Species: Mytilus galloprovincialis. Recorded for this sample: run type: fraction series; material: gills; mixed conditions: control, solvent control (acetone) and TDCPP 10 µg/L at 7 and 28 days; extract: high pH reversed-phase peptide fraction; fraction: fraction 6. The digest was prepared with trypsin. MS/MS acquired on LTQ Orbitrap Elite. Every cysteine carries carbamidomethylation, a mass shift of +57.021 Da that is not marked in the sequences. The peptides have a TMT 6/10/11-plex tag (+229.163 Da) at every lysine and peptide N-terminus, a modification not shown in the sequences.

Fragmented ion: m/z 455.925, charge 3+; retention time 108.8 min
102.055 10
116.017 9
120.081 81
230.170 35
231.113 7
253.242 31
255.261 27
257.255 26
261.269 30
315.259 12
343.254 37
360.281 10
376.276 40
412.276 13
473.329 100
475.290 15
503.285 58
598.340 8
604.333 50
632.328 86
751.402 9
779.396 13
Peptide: LCEFNPK
Assignment confidence: 99%
Could also be: none close
Modifications: only the fixed ones
Molecular formula: C56[13C]8H102N12[15N]2O16S
Theoretical neutral mass: 1364.7528 Da
Bonds covered: 6 of 6
Taxon: Mytilus galloprovincialis
Observed mass: 1364.753 Da
Order taken from the database: none
Ion assignments:
- y2, 473.329
- b3, 632.328
- immonium F, 120.081
- b2, 503.285
- a3, 604.333
- y1, 376.276
- b1, 343.254
- whole tag, 230.170
- a2, 475.290
- b4, 779.396
- a1, 315.259
- immonium E, 102.055
- a4, 751.402